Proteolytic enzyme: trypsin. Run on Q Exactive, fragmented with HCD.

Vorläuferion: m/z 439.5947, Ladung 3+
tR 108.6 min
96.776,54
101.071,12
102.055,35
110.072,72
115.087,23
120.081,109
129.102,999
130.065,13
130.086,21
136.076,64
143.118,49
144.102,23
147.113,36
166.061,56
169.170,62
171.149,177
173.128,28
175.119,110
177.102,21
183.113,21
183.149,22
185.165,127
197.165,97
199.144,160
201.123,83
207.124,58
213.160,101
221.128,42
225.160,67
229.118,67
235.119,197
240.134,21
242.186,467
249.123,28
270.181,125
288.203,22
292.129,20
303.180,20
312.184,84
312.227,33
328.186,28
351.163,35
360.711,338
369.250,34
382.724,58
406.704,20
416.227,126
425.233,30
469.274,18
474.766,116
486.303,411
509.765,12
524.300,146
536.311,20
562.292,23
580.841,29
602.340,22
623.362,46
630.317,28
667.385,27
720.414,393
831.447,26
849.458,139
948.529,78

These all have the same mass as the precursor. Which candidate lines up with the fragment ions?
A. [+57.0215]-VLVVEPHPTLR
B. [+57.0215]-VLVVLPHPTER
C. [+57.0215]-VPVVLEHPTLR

Option A. Matched b and y ions per candidate: 15 for A, 9 for B and 6 for C.

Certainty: 85%
Annotation: 175.12: y1+; 288.20: y2+; 486.30: y4+; 623.36: y5+; 312.18: y5++; 720.41: y6+; 360.71: y6++; 849.46: y7+; 425.23: y7++; 948.53: y8+; 474.77: y8++; 524.30: y9++; 580.84: y10++; 270.18: b2+; 369.25: b3+; 469.27: y4-NH3+; 303.18: y5-H2O++; 831.45: y7-H2O+; 416.23: y7-H2O++; 129.10: a1+; 242.19: a2+; 171.15: int(VV-CO); 185.17: int(LV-CO); 199.14: int(VV); 201.12: int(VE-CO); 207.12: int(PH-CO); 213.16: int(LV); 229.12: int(VE); 235.12: int(PH); 312.23: int(LVV); 328.19: int(VVE); 102.06: immonium E; 110.07: immonium H